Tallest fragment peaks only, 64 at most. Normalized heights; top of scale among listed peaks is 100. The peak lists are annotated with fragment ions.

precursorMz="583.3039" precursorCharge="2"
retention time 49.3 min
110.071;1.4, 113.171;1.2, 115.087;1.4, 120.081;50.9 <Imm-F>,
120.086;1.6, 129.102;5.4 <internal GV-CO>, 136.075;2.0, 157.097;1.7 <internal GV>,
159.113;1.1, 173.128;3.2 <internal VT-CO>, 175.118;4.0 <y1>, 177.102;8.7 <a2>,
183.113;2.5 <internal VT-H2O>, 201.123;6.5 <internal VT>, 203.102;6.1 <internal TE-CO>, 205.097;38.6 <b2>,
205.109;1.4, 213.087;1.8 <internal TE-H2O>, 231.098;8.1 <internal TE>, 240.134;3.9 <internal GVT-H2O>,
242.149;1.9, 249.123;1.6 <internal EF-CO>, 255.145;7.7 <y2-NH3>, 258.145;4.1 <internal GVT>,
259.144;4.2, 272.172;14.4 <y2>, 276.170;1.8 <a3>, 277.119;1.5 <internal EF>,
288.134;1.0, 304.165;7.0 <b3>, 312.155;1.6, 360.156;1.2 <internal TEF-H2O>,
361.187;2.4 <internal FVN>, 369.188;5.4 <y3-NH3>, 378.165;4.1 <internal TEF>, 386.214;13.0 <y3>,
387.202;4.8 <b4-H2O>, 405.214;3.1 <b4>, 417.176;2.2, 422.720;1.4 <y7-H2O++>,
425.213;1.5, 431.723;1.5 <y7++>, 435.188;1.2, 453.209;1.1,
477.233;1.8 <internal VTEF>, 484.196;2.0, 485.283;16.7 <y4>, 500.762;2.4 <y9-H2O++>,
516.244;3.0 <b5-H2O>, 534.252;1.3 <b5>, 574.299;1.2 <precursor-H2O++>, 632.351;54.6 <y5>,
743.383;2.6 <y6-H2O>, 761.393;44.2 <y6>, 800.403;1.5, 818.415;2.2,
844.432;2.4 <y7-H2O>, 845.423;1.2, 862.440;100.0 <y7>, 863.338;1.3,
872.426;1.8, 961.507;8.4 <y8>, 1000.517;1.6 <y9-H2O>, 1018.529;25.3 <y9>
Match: FGVTEFVNPR (99%)
Modifications: none
Molecular formula: C54H80N14O15
Mass error: +0.4 ppm
Backbone bonds with an ion: 9 of 9
Protein: alcohol dehydrogenase (DARMORV10_A07P28080.1, A0A816Z0X6)
Location: 238-247
Protein's organism: Brassica napus
Precursor neutral mass: 1164.593 Da

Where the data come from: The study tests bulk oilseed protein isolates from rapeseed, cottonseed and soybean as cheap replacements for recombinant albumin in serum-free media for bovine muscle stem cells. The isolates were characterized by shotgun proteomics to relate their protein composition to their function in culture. Recorded for this sample: organism: Brassica napus; material: rapeseed protein isolate; extract: alkaline extraction, acid precipitation, soluble at pH 7.2, ultrafiltration 3 kDa. The peptides result from digestion with trypsin. Instrument: Orbitrap Exploris 480, HCD.